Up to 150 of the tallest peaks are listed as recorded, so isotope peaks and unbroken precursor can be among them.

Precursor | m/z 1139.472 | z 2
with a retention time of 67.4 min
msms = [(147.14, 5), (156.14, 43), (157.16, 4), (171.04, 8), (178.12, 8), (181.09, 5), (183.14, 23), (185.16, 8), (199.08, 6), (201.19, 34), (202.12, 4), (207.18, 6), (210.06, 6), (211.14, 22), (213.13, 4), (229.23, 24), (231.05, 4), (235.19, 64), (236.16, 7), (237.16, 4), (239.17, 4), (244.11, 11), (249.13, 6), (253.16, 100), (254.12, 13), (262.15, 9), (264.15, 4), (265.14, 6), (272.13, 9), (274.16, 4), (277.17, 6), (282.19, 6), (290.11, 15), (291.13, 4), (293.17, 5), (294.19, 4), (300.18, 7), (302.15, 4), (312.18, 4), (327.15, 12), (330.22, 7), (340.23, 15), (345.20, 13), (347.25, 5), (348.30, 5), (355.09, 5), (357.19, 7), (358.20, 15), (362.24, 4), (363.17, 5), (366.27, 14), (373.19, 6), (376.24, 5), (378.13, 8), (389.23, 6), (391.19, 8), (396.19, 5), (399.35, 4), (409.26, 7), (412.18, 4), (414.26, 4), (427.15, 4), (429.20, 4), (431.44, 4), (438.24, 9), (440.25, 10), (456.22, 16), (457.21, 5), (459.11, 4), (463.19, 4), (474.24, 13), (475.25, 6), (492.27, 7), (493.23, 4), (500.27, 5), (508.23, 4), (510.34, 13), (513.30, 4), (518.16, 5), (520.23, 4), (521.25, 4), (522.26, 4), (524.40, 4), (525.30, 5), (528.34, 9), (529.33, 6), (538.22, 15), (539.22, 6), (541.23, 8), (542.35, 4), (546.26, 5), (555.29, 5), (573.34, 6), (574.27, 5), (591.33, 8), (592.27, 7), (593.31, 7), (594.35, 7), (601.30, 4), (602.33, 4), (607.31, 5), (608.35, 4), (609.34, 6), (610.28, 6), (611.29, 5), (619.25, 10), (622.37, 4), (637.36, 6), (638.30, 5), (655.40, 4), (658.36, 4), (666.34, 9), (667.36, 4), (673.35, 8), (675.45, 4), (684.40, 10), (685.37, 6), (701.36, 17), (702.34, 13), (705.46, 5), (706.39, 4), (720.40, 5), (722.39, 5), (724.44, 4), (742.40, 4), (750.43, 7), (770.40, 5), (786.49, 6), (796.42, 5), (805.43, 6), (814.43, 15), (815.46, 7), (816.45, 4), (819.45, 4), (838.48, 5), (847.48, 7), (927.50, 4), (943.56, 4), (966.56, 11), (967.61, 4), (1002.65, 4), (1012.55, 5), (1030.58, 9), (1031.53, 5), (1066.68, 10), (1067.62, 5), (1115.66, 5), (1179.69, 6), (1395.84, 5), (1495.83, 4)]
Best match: EVEC[Carbamidomethyl]TTYSEIC[Carbamidomethyl]TM[Oxidation]EYLPH
Estimated probability: 0.50
Could also be: EVEC[Carbamidomethyl]TTYSEIC[Carbamidomethyl]TM[Oxidation]EYIPH (0.50)
Neutral mass: 2276.929 Da
Fragment annotation for the leading candidate:
* 156.14 = y_1
* 253.16 = y_2
* 366.27 = y_3
* 529.33 = y_4
* 658.36 = y_5
* 805.43 = y_6
* 229.23 = b_2
* 358.20 = b_3
* 518.16 = b_4
* 619.25 = b_5
* 720.40 = b_6
* 235.19 = y_2-H2O
* 348.30 = y_3-H2O
* 211.14 = b_2-H2O
* 340.23 = b_3-H2O
* 500.27 = b_4-H2O
* 601.30 = b_5-H2O
* 201.19 = a_2
* 330.22 = a_3
* 591.33 = a_5

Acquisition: Enzyme: trypsin. Precursor fragmentation: HCD. Expect fragment mass errors of up to 0.5 m/z.